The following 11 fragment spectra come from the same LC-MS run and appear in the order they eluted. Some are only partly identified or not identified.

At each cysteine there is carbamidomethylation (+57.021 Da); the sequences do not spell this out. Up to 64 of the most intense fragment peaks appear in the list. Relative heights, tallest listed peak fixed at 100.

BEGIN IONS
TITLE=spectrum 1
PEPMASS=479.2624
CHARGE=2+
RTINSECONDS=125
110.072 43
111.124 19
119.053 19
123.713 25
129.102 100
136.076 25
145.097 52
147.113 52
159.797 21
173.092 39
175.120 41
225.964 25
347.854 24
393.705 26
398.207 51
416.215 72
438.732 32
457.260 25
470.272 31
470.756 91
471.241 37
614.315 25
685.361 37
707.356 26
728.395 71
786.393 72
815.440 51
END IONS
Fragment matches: -
Possible identities: no confident match

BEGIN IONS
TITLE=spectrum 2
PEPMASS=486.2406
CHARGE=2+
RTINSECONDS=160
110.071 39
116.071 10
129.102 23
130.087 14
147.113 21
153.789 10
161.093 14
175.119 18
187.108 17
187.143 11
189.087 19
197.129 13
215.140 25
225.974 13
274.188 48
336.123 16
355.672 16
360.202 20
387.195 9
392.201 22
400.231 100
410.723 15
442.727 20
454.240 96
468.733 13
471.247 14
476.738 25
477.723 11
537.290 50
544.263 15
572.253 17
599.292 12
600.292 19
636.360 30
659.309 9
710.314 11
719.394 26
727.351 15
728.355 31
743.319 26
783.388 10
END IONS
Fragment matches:
mz,ion
175.119,y(1) +R
400.231,y(3) +PQ
537.290,y(4) +H
636.360,y(5) +V
783.388,y(6) +M[+15.9949]
392.201,y(6)²⁺
442.727,y(7)²⁺ +T
189.087,b(2) +ST
336.123,b(3) +M[+15.9949]
572.253,b(5) +VH
719.394,y(6)-CH4SO
360.202,y(6)-CH4SO²⁺
410.723,y(7)-CH4SO²⁺
161.093,a(2)
454.240,precursor-CH4SO²⁺
477.723,precursor-NH3²⁺
110.071,Imm-H
Possible identities: {"STM[+15.9949]VHPQR": "95%"}
PTMs: oxidation on M3; Monoisotopic mass: 970.4654 Da; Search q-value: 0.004

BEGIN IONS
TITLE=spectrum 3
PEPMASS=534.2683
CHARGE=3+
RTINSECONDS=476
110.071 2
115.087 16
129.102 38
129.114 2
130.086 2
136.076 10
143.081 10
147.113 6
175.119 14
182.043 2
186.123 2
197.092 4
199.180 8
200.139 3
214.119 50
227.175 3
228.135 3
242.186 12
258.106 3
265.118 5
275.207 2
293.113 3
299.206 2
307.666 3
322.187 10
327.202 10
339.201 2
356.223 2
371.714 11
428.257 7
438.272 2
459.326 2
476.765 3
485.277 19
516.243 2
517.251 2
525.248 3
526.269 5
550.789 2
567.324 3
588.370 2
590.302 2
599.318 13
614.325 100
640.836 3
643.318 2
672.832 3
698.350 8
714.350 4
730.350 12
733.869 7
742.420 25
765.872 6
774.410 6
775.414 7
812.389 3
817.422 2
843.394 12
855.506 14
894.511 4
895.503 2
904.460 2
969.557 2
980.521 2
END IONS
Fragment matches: -
Possible identities: no peptide assigned

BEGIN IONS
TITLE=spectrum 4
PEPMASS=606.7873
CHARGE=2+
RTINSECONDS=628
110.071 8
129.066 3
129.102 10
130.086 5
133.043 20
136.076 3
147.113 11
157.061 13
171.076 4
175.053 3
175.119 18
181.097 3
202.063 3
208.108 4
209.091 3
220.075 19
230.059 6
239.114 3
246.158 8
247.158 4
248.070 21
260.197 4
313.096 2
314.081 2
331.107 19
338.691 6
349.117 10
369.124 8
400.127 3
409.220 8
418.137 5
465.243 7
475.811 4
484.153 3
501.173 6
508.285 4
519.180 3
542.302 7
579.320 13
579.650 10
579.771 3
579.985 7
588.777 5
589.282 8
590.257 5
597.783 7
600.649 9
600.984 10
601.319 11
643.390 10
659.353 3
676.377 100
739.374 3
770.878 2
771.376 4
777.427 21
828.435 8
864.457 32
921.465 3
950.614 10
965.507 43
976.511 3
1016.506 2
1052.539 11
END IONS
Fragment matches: -
Possible identities: unassigned

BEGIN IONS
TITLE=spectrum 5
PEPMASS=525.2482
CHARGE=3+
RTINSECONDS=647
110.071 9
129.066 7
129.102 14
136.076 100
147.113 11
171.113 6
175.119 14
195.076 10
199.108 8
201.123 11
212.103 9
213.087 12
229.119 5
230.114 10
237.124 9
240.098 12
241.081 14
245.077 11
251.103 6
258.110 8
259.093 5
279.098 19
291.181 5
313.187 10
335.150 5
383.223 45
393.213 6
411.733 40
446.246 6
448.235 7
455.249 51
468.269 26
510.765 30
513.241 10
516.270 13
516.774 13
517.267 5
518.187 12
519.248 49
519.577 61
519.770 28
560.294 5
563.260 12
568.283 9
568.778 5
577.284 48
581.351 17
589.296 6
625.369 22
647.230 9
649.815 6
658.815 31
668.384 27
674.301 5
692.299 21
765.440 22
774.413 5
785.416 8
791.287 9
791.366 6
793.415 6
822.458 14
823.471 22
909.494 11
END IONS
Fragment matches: -
Possible identities: unassigned

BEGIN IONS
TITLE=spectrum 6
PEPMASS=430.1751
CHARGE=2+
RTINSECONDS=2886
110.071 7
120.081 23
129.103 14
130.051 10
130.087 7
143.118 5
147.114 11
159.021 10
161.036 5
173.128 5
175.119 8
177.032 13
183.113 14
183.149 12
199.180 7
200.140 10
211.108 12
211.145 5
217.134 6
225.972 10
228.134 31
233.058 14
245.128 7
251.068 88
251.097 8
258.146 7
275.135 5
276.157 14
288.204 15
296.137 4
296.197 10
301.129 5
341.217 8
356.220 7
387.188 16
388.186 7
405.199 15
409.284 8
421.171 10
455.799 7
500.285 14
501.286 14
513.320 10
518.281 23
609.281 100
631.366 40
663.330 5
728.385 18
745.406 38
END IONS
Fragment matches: -
Possible identities: not identified

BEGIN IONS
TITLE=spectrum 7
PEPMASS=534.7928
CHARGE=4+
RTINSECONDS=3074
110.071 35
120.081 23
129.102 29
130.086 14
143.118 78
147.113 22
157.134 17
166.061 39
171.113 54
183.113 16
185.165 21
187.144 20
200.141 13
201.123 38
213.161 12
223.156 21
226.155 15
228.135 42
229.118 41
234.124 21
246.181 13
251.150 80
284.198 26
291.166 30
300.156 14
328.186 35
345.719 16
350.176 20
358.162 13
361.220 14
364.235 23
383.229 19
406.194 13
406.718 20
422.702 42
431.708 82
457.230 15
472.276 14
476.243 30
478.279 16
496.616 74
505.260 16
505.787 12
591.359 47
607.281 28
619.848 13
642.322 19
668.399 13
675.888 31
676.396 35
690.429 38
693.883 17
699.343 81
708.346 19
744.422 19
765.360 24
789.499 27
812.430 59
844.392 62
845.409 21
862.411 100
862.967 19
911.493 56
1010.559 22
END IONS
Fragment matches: -
Possible identities: unknown

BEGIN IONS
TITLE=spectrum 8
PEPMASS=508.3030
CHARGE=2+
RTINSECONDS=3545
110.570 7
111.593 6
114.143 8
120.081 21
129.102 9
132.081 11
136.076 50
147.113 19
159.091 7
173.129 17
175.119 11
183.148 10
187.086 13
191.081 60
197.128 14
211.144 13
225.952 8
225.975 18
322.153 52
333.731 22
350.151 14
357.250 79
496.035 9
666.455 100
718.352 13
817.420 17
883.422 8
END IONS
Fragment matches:
mz,ion
147.113,y(1) +K
357.250,y(3) +PL
666.455,y(6) +PVI
333.731,y(6)²⁺
350.151,b(2) +YW
129.102,y(1)-H2O
322.153,a(2)
183.148,internal IP-CO
197.128,internal PV
211.144,internal IP
136.076,Imm-Y
159.091,Imm-W
Possible identities: {"YWPVIPLK": "40%"}

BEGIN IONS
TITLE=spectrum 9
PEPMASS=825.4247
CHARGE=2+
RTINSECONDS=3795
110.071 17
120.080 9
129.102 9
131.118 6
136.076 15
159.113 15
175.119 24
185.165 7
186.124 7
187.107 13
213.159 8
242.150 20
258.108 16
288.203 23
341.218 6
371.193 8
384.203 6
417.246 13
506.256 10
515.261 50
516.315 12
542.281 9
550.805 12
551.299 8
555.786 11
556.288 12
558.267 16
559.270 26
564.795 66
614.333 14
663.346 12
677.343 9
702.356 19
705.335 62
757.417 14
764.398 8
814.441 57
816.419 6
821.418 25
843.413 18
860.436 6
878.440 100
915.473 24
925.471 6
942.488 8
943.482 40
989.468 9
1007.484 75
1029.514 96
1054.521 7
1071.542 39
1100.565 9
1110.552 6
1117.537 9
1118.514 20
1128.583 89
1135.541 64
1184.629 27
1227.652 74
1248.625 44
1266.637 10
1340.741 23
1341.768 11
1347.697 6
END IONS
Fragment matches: -
Possible identities: no confident match
Some peaks fit a peptide that may have been co-isolated: SVYAHFPINVVIQEGGTM[+15.9949]VEIR (3+, m/z 825.76): y(1) 175.119, b(2) 187.107, y(2) 288.203, y(3) 417.246, y(4) 516.315, b(5) 558.267, y(5) 663.346, b(6) 705.335, y(6) 764.398, y(7) 821.418, y(8) 878.440, b(8) 915.473, y(9) 1007.484, b(9) 1029.514, b(10) 1128.583, y(10) 1135.541, b(11) 1227.652, y(11) 1248.625, b(12) 1340.741, y(12) 1347.697

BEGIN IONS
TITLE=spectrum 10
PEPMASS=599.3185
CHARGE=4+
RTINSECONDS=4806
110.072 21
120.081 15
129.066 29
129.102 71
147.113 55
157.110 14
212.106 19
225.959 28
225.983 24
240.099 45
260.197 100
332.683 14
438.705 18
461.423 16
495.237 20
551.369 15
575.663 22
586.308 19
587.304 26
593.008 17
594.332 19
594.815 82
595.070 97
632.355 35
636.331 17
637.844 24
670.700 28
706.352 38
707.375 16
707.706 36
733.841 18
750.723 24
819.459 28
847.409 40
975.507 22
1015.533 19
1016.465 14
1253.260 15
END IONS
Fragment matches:
mz,ion
147.113,y(1) +K
260.197,y(2) +I
847.409,y(7)
975.507,y(8) +K
594.332,y(10)²⁺ +VI
637.844,y(11)²⁺ +S
819.459,y(14)²⁺ +HLI
575.663,y(15)³⁺ +S
632.355,y(17)³⁺ +GL
670.700,y(18)³⁺ +D
129.102,y(1)-H2O
240.099,b(2)-NH3
438.705,b(8)-H2O²⁺
495.237,b(9)-H2O²⁺
594.815,precursor-H2O⁴⁺
595.070,precursor-NH3⁴⁺
110.072,Imm-H
Possible identities: {"QQQDGLSHLISVIKDDLEDIK": "99%"}
PTMs: none; Monoisotopic mass: 2393.2438 Da; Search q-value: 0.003

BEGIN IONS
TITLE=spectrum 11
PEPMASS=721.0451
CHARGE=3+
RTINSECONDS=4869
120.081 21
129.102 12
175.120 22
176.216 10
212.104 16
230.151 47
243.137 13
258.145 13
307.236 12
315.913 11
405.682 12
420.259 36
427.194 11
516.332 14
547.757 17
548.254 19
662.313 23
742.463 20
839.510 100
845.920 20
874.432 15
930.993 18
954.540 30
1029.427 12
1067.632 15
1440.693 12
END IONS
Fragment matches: -
Possible identities: no peptide assigned

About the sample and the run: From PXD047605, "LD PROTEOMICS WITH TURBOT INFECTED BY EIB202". Source organism: Scophthalmus maximus. Digested with trypsin. MS2 spectra: HCD, acquired on Q Exactive HF.